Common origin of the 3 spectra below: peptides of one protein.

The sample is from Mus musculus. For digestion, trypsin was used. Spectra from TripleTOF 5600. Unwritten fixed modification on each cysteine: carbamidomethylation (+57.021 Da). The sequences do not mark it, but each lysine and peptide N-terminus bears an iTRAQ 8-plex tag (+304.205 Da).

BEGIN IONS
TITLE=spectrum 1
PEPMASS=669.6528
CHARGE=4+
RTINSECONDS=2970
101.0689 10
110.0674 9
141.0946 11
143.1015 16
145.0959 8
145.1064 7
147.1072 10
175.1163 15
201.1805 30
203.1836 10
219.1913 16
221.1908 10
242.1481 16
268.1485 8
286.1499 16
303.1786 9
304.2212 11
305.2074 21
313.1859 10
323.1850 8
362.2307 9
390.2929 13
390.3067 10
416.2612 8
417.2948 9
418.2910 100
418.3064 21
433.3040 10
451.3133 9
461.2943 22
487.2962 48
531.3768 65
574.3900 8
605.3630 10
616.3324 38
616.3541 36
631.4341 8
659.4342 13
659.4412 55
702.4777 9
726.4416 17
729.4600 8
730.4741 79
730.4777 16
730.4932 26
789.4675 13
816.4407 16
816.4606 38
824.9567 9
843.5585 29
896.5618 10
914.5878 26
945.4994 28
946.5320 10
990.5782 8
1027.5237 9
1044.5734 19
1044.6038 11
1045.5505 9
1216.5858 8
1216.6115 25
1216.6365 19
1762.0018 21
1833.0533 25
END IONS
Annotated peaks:
  418.29 b1
  531.38 b2
  659.44 b3
  487.30 y4
  616.33 y5
  816.46 y7
  843.56 b5
  945.50 y8
  914.59 b6
  730.49 b8(2+)
  1833.05 y14
  1216.61 y11
  1762.00 y13
  1044.57 y9
  730.48 b4
  286.15 y2-17
  816.44 y12-17(2+)
  242.15 int(IQ)
  175.12 y1
  390.31 a1
  313.19 int(IQA)
  824.96 y12(2+)
  702.48 a4
  303.18 y2
  1027.52 y9-17
  416.26 y3
  631.43 a3
Match: LIQALALKGDVESIEAIQR
Confidence in the match: near certain

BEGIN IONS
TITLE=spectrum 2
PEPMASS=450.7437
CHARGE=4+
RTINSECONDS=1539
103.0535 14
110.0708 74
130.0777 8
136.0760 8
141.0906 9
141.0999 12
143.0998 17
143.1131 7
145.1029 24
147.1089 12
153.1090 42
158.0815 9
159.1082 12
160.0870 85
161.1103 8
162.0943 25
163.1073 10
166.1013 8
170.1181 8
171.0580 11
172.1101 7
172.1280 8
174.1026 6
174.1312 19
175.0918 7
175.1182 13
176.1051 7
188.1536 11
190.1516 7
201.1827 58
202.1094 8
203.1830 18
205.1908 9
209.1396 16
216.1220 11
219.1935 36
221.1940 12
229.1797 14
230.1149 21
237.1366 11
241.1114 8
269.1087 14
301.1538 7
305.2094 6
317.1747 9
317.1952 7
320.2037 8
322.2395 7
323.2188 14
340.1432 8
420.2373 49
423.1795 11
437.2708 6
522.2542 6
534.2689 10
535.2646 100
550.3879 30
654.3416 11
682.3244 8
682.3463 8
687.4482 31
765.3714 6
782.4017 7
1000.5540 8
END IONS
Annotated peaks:
  535.26 b2
  110.07 H immonium
  420.24 b1
  687.45 y3
  550.39 y2
  654.34 a3
  1000.55 y6-17
  682.35 y9-17(2+)
  340.14 int(AMH)
  682.32 b3
  305.21 whole tag
  765.37 b4-18
Match: DDFTQAMHVK
Confidence in the match: near certain

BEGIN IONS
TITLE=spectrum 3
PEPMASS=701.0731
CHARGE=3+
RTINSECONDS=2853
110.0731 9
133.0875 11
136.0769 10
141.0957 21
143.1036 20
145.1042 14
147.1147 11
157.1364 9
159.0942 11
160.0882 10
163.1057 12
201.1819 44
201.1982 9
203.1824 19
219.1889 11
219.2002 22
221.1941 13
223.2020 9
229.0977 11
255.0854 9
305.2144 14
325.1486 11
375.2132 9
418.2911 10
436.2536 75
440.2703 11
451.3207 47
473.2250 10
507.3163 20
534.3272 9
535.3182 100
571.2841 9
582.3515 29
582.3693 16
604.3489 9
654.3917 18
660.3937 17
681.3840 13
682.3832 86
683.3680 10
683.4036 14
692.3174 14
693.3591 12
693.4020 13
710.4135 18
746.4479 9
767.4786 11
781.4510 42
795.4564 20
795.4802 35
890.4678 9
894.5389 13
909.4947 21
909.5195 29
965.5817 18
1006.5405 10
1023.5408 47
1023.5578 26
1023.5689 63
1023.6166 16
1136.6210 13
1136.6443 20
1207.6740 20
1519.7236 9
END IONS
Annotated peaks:
  535.32 b2
  682.38 b3
  436.25 b1
  451.32 y1
  781.45 y4
  795.48 b4
  909.52 b5
  582.35 y2
  1023.56 b6
  1207.67 b8
  1136.64 b7
  710.41 y3
  965.58 y6
  654.39 a3
  305.21 whole tag
  693.40 y3-17
  894.54 y5
  767.48 a4
  1006.54 b6-17
Match: MVFINNIALAQMK
Confidence in the match: near certain

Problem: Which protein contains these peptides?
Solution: Leucine-rich PPR motif-containing protein, mitochondrial (Lrpprc, Q6PB66).

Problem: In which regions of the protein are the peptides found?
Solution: DDFTQAMHVK (1080-1089), LIQALALKGDVESIEAIQR (1144-1162), MVFINNIALAQMK (1175-1187).

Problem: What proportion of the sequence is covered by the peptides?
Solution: 3% of the sequence (42 out of 1392 residues).